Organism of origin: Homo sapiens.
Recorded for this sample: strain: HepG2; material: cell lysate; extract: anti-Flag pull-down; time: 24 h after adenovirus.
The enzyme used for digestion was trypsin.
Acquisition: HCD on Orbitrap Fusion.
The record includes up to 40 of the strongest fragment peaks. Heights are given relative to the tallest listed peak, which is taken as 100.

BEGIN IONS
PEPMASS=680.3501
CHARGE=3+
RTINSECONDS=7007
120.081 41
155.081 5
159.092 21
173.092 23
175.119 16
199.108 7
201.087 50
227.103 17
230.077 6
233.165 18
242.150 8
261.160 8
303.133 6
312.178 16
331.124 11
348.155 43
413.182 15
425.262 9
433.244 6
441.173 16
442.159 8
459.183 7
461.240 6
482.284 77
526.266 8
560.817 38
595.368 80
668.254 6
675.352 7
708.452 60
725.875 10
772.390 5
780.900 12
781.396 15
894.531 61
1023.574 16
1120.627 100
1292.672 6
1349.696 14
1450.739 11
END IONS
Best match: AEFLQTGGDPEWLLGLHR (confident)
Elemental formula: C93H139N25O27; Calculated monoisotopic mass: 2038.0272 Da; Share of listed intensity explained: 94%; Source protein: Sestrin-2 (SESN2, P58004); Organism: Homo sapiens; Precursor neutral mass: 2038.028 Da
Peak annotations:
| m/z | ion |
|---|---|
| 120.081 | immonium F |
| 159.092 | immonium W |
| 173.092 | a2 |
| 175.119 | y1 |
| 199.108 | int. PE-CO |
| 201.087 | b2 |
| 227.103 | int. PE |
| 230.077 | int. GGD |
| 233.165 | int. FL-CO |
| 242.150 | int. LQ |
| 261.160 | int. FL |
| 312.178 | y2 |
| 331.124 | int. TGGD |
| 348.155 | b3 |
| 413.182 | int. PEW |
| 425.262 | y3 |
| 433.244 | a4 |
| 461.240 | b4 |
| 482.284 | y4 |
| 526.266 | int. PEWL |
| 560.817 | y9(2+) |
| 595.368 | y5 |
| 675.352 | y12(2+) |
| 708.452 | y6 |
| 725.875 | y13(2+) |
| 780.900 | y14-H2O(2+) |
| 781.396 | y14-NH3(2+) |
| 894.531 | y7 |
| 1023.574 | y8 |
| 1120.627 | y9 |
| 1292.672 | y11 |
| 1349.696 | y12 |
| 1450.739 | y13 |